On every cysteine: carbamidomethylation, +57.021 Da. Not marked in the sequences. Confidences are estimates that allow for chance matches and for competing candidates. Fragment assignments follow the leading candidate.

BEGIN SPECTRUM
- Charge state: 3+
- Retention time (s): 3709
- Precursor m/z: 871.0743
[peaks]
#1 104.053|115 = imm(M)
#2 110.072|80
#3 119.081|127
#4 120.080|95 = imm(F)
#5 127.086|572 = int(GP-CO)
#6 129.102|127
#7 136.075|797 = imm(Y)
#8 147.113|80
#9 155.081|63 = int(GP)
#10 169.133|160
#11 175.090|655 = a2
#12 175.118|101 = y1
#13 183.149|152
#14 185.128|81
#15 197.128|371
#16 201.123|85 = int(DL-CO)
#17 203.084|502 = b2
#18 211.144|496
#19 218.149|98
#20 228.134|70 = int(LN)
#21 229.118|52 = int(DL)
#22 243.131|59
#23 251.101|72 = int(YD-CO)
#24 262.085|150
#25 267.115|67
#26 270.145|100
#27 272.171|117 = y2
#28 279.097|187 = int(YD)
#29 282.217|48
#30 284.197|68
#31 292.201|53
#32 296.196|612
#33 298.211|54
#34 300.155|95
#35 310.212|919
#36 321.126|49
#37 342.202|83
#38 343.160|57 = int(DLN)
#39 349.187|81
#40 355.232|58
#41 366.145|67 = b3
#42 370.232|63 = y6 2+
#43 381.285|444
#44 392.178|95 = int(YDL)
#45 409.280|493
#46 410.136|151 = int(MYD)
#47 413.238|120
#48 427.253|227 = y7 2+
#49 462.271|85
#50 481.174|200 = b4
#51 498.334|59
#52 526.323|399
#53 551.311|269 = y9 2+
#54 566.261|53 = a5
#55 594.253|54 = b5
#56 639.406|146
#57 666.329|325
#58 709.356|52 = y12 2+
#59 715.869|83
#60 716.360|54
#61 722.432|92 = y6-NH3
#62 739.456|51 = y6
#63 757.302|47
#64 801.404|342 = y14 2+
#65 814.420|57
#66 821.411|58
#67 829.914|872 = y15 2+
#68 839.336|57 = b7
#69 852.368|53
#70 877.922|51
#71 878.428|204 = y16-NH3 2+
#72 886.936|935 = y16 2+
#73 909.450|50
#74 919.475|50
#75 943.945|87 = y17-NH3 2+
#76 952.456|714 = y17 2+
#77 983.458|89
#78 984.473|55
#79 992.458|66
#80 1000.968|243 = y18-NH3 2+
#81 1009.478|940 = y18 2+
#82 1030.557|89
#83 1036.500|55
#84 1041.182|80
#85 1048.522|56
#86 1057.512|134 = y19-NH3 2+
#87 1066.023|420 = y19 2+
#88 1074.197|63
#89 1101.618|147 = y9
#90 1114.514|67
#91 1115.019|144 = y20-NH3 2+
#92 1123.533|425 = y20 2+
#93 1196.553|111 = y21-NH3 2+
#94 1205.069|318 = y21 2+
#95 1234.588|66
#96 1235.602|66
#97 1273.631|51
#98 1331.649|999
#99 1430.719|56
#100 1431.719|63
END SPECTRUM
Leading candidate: AMYDLNMNGPSNSDFTNPLTRPR - near certain, 99%
Mods: none | Calculated mass: 2610.1955 Da | Precursor mass error: +2.1 ppm | Matched intensity: 56% | Bond coverage: 14 of 22 | Taxon: Homo sapiens | Neutral mass: 2610.201 Da | Order not shown by the fragments: A1-M2, P10-S11, N12-D14, F15-T16, P18-R21
Likely also present: LPVVPGEEENTILMAK (2+), giving y1 (147.113); b2 (211.144); y2 (218.149); b3 (310.212); y3 (349.187); b4 (409.280); y4 (462.271); y11 (1234.588); y12 (1331.649); y13 (1430.719)

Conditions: The sample under study is from Homo sapiens. The sample: material: ejaculated spermatozoa. Enzyme: trypsin. Note that fragmentation was by HCD.